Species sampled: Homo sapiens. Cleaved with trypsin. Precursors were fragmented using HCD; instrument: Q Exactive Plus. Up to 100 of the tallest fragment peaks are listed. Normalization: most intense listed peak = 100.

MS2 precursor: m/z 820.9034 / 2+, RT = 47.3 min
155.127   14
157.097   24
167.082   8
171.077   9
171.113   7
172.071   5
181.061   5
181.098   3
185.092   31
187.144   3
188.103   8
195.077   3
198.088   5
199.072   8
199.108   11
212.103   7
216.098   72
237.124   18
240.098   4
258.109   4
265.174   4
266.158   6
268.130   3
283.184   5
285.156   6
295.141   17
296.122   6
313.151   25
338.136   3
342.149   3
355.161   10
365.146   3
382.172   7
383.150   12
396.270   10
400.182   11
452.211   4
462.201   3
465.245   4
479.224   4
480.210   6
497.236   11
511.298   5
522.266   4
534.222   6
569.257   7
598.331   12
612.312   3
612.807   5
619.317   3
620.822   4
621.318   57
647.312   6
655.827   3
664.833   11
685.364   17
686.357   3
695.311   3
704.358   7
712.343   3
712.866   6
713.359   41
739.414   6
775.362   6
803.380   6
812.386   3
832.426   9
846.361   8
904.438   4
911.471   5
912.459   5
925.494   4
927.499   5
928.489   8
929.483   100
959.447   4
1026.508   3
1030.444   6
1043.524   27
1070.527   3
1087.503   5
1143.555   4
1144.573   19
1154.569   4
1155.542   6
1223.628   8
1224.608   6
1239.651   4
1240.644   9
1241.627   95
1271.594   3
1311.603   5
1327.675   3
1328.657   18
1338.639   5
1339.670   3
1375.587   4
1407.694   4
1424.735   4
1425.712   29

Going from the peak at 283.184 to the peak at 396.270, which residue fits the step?
Peak-to-peak difference 113.086; matches leucine or isoleucine (L/I), residue mass 113.084.

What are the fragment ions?
y8	929.483
y11	1241.627
b2	216.098
y11 2+	621.318
y13 2+	713.359
int(PS)	185.092
y13	1425.712
y9	1043.524
b3	313.151
int(PS-CO)	157.097
y10	1144.573
y12	1328.657
y6	685.364
b3-H2O	295.141
y1	155.127
y5	598.331
y12 2+	664.833
b4	400.182
int(PT)	199.108
b5	497.236
y3	396.270
y7	832.426
b2-NH3	199.072
a2	188.103
int(PS-H2O)	167.082
y13-H2O 2+	704.358
b4-H2O	382.172
int(PT-CO)	171.113
int(NP)	212.103
int(PFSSD)	534.222
b3-NH3	296.122
y2-NH3	266.158
a3	285.156
b5-NH3	480.210
y11-NH3	1224.608
y8-H2O	911.471
y11-NH3 2+	612.807
y4	511.298
y2	283.184
y8-NH3	912.459
b2-H2O	198.088
y2-H2O	265.174
y8 2+	465.245
b5-H2O	479.224
y13-H2O	1407.694
y9 2+	522.266
precursor-NH3 2+	812.386
y9-NH3	1026.508
y11-H2O 2+	612.312
int(PT-H2O)	181.098
y12-H2O 2+	655.827

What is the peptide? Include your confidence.
TNPSPTNPFSSDLQK(+8) (confidence 99%)

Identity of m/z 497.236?
The peak at m/z 497.236 belongs to b5, i.e. the first 5 residues (TNPSP), charge 1+.

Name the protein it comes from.
Protein numb homolog (NUMB, P49757), residues 631 to 645.